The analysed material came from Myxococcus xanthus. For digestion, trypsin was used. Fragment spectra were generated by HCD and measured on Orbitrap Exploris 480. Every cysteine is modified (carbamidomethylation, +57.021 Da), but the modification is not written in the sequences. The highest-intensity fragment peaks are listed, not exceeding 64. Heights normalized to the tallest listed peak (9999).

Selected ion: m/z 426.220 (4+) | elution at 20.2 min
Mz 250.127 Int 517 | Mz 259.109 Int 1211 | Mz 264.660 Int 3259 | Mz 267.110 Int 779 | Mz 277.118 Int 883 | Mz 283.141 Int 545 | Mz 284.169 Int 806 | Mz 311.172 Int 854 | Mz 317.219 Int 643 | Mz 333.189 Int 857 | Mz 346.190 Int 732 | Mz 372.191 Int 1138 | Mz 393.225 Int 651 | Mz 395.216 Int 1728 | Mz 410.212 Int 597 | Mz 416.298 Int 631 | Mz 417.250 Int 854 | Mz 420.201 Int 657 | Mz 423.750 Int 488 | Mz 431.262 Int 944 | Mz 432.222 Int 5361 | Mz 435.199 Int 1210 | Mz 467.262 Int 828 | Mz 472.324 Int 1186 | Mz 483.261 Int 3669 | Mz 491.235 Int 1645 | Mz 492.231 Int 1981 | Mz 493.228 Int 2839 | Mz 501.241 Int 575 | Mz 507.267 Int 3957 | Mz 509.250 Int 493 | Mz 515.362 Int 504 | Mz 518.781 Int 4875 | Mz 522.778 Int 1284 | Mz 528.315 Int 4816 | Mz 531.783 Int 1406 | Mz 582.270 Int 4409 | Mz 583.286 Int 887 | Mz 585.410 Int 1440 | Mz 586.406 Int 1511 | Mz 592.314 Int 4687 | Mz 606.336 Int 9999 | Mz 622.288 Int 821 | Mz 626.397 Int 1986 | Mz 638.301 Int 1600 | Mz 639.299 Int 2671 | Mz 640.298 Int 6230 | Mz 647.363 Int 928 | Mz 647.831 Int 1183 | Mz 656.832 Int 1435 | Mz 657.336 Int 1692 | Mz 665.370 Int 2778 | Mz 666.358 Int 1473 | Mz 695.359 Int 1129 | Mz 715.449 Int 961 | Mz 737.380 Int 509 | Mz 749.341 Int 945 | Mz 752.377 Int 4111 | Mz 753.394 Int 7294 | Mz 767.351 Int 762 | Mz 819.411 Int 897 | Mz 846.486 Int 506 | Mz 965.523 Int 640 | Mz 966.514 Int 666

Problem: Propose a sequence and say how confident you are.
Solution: EFLEFADGKHPNVAK
Match probability: 99%

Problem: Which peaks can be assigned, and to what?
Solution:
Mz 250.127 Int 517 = ? | Mz 259.109 Int 1211 = b_2-H2O | Mz 264.660 Int 3259 = y_5²⁺ | Mz 267.110 Int 779 = ? | Mz 277.118 Int 883 = b_2 | Mz 283.141 Int 545 = ? | Mz 284.169 Int 806 = y_8³⁺ | Mz 311.172 Int 854 = internal PNV | Mz 317.219 Int 643 = y_3 | Mz 333.189 Int 857 = y_6²⁺ | Mz 346.190 Int 732 = y_10³⁺ | Mz 372.191 Int 1138 = b_3-H2O | Mz 393.225 Int 651 = ? | Mz 395.216 Int 1728 = y_11³⁺ | Mz 410.212 Int 597 = ? | Mz 416.298 Int 631 = ? | Mz 417.250 Int 854 = ? | Mz 420.201 Int 657 = ? | Mz 423.750 Int 488 = ? | Mz 431.262 Int 944 = y_4 | Mz 432.222 Int 5361 = ? | Mz 435.199 Int 1210 = ? | Mz 467.262 Int 828 = ? | Mz 472.324 Int 1186 = ? | Mz 483.261 Int 3669 = y_9²⁺ | Mz 491.235 Int 1645 = ? | Mz 492.231 Int 1981 = ? | Mz 493.228 Int 2839 = ? | Mz 501.241 Int 575 = b_4-H2O | Mz 507.267 Int 3957 = ? | Mz 509.250 Int 493 = ? | Mz 515.362 Int 504 = ? | Mz 518.781 Int 4875 = y_10²⁺ | Mz 522.778 Int 1284 = ? | Mz 528.315 Int 4816 = y_5 | Mz 531.783 Int 1406 = ? | Mz 582.270 Int 4409 = ? | Mz 583.286 Int 887 = ? | Mz 585.410 Int 1440 = ? | Mz 586.406 Int 1511 = ? | Mz 592.314 Int 4687 = y_11²⁺ | Mz 606.336 Int 9999 = ? | Mz 622.288 Int 821 = ? | Mz 626.397 Int 1986 = ? | Mz 638.301 Int 1600 = ? | Mz 639.299 Int 2671 = ? | Mz 640.298 Int 6230 = ? | Mz 647.363 Int 928 = ? | Mz 647.831 Int 1183 = y_12-H2O²⁺ | Mz 656.832 Int 1435 = y_12²⁺ | Mz 657.336 Int 1692 = y_12²⁺ isotope | Mz 665.370 Int 2778 = y_6 | Mz 666.358 Int 1473 = ? | Mz 695.359 Int 1129 = ? | Mz 715.449 Int 961 = ? | Mz 737.380 Int 509 = ? | Mz 749.341 Int 945 = ? | Mz 752.377 Int 4111 = ? | Mz 753.394 Int 7294 = ? | Mz 767.351 Int 762 = ? | Mz 819.411 Int 897 = ? | Mz 846.486 Int 506 = ? | Mz 965.523 Int 640 = y_9 | Mz 966.514 Int 666 = ?

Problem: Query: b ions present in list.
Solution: b2.

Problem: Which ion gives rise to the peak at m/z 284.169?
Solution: m/z 284.169: y_8³⁺, the last 8 residues (GKHPNVAK), charge 3+.

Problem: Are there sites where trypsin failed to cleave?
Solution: 1 skipped, after K9.

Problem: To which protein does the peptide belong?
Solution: ATP synthase subunit alpha (atpA, Q07405), residues 466 to 480.